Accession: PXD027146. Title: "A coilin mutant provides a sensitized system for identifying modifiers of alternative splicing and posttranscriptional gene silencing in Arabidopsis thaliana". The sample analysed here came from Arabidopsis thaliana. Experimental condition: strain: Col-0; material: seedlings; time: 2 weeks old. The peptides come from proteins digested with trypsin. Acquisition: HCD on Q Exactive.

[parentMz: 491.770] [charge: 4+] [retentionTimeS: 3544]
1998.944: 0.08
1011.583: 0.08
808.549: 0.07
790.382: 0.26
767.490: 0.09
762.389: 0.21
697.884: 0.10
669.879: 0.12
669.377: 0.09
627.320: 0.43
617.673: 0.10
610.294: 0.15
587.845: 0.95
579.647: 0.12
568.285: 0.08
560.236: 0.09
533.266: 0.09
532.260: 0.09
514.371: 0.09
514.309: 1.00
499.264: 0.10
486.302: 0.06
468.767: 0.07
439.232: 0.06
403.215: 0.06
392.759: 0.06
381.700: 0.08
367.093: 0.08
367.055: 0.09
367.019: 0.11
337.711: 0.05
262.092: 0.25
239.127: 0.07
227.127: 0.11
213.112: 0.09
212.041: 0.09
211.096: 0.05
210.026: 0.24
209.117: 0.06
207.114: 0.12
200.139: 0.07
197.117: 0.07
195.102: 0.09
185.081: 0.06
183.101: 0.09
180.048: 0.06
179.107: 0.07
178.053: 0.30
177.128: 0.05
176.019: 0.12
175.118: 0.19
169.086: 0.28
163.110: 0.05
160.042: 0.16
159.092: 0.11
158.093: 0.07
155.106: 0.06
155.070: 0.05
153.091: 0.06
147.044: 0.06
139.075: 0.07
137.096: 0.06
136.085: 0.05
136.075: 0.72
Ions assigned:
m/z 175.118: y1
m/z 514.371: y4
m/z 392.759: y6 2+
m/z 514.309: y8 2+
m/z 587.845: y9 2+
m/z 669.377: y10 2+
m/z 697.884: y11 2+
m/z 579.647: y14 3+
m/z 499.264: b4
m/z 627.320: b6
m/z 790.382: b7
m/z 158.093: y1-NH3
m/z 767.490: y6-NH3
m/z 610.294: b6-NH3
m/z 200.139: a2
m/z 762.389: a7
m/z 136.075: imm Y
m/z 159.092: imm W
m/z 669.879: y10 2+ iso1
Best candidate: NLRDAGYFGWNRLLLR
How sure: 99%
Elemental formula: C90H138N28O22 | Calculated mass: 1963.0540 Da | Share of listed intensity explained: 54% | Bond coverage: 9 of 15 | Observed mass: 1963.051 Da | Order taken from the database: N1-L2, R3-D4, G9-W10, N11-R12